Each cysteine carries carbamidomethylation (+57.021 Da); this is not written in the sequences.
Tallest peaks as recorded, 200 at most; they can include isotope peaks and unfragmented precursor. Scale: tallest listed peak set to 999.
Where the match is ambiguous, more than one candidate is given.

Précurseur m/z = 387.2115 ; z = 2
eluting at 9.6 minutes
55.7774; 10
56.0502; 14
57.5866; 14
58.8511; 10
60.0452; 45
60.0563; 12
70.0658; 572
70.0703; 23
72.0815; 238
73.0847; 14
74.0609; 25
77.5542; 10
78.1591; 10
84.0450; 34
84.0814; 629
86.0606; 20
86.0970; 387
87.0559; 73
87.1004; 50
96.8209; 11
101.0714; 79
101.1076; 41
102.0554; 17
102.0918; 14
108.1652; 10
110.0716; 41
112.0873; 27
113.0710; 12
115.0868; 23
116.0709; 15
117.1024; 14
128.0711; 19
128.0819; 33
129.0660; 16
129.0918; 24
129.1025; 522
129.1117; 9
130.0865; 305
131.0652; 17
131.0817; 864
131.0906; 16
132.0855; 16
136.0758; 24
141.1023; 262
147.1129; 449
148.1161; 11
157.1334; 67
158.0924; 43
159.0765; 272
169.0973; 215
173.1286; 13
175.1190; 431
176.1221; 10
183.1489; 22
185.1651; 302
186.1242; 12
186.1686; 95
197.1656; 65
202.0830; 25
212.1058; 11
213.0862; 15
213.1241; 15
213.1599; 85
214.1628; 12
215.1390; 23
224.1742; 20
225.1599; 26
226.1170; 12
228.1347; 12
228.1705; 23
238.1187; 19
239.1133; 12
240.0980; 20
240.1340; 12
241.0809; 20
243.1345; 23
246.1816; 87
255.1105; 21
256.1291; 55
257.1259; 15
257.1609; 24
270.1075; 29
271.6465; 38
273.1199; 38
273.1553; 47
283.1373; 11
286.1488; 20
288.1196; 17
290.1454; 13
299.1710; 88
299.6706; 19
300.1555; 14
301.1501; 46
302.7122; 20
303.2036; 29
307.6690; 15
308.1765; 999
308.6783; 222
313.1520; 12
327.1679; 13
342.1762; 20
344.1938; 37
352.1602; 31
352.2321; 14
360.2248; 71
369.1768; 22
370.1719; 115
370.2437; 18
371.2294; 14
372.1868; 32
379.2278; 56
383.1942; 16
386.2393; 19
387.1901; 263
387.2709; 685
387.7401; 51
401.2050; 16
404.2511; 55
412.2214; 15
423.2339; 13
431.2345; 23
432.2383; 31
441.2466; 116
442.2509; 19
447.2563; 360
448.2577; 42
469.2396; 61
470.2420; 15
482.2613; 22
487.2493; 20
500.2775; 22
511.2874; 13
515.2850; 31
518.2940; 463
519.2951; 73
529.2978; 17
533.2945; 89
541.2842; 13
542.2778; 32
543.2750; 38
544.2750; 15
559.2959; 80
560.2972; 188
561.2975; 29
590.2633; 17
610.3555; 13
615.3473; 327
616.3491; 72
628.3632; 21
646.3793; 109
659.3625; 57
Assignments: y1 +K 147.1129, y2 +V 246.1816, y3 +G 303.2036, y4 +G 360.2248, y5 +S 447.2563, y6 +A 518.2940, y7 +P 615.3473, y7^2 308.1765, b2 +SA 159.0765, b3 +P 256.1291, b4 +A 327.1679, y1-H2O 129.1025, y1-NH3 130.0865, y2-H2O 228.1705, y7-H2O^2 299.1710, b3-H2O 238.1187, a1 60.0452, a2 131.0817, a3 228.1347, int AP-CO 141.1023, int AP 169.0973, int SGG 202.0830, int APA 240.1340, int ASGG 273.1199, int SGGV 301.1501, int PASG 313.1520, int PASGG 370.1719, int PASGGV 469.2396, immonium P 70.0658, immonium V 72.0815, immonium K-NH3 84.0814, immonium K 101.1076, immonium V+i 73.0847, y1-NH3+i 131.0906, a2+i 132.0855, y1+i 148.1161, y7-H2O^2+i 299.6706, y7^2+i 308.6783, y5+i 448.2577, int PASGGV+i 470.2420, y6+i 519.2951, y7+i 616.3491
Best match: SAPASGGVK - 0.99
PTMs: none | Formula: C32H56N10O12 | Calculated mass: 772.4079 Da | Bonds covered: 7 of 8 | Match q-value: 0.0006 | Measured neutral mass: 772.408 Da

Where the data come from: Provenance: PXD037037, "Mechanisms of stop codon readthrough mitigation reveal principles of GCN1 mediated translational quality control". The study's record names Caenorhabditis elegans and Homo sapiens. Proteins were proteolysed with trypsin. How were the spectra acquired? On Q Exactive HF, using HCD.